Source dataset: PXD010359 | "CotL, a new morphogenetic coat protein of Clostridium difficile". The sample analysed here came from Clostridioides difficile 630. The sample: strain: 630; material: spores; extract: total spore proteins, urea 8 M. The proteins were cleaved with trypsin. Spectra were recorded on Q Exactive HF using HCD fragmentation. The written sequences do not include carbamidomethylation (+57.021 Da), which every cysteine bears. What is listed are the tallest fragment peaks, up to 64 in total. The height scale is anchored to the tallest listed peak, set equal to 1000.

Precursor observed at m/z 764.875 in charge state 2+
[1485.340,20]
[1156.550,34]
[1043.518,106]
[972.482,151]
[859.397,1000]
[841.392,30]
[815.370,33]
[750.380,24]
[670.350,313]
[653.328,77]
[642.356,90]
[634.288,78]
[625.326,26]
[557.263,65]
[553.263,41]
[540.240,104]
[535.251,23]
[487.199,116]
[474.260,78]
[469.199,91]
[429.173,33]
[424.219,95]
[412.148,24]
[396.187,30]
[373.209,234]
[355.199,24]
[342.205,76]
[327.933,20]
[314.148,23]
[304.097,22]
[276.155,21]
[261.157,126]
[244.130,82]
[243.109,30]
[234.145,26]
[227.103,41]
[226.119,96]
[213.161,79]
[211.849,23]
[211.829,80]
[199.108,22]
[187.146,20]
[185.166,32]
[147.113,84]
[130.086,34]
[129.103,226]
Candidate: KDNQAIPQCTPEK [almost certain, 99%]
Molecular formula: C63H105N19O23S
Theoretical neutral mass: 1527.7351 Da
Backbone bonds with an ion: 9 of 12
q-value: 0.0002
Neutral mass: 1527.735 Da
Stretches of unproven order: K1-D2, N3-Q4, P7-Q8
Matched peaks: 147.113 -> y1 +K, 276.155 -> y2 +E, 373.209 -> y3 +P, 474.260 -> y4 +T, 634.288 -> y5 +C, 859.397 -> y7 +PQ, 972.482 -> y8 +I, 1043.518 -> y9 +A, 244.130 -> b2 +KD, 557.263 -> b5 +NQA, 670.350 -> b6 +I, 1156.550 -> b10, 129.103 -> y1-H2O, 130.086 -> y1-NH3, 355.199 -> y3-H2O, 841.392 -> y7-H2O, 226.119 -> b2-H2O, 227.103 -> b2-NH3, 469.199 -> b4-NH3, 540.240 -> b5-NH3, 653.328 -> b6-NH3, 750.380 -> b7-NH3, 642.356 -> a6, 199.108 -> int. TP, 243.109 -> int. NQ, 314.148 -> int. NQA, 429.173 -> int. DNQA, 487.199 -> int. PQCT